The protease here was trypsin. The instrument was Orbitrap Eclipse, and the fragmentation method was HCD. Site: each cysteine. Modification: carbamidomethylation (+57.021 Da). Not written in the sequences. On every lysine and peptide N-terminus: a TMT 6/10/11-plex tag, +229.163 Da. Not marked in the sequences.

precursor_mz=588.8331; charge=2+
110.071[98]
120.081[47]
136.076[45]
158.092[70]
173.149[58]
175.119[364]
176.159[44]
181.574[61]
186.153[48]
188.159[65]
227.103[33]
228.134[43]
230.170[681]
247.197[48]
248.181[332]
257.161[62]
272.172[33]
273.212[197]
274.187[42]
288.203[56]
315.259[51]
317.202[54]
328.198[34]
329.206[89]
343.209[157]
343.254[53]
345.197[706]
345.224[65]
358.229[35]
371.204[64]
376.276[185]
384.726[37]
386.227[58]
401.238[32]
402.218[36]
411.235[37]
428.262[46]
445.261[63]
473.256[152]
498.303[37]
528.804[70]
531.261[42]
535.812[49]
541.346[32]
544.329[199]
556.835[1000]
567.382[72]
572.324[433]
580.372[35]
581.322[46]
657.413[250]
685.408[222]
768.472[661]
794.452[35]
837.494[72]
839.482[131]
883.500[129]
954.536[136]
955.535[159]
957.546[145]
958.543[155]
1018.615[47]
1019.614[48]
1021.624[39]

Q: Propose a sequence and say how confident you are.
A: N[Deamidated]GAVIM[Oxidation]AVR [secure]

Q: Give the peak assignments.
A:
y1-NH3	158.09
y1	175.12
internal GAV	228.13
whole tag	230.17
y2-NH3	257.16
y2	274.19
a1	317.20
y3-NH3	328.20
b1	345.20
y3	345.22
b2	402.22
y4-CH4SO	428.26
a3	445.26
b3	473.26
y5-CH4SO	541.35
a4	544.33
parent-CH4SO++	556.84
b4	572.32
a5	657.41
b5	685.41
y8-CH4SO	768.47
b7-CH4SO	839.48

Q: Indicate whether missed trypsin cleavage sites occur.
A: The peptide contains none.

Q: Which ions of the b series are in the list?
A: b1, b2, b3, b4 and b5.

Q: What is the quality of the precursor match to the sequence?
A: -1.6 ppm, based on a calculated m/z of 588.8340.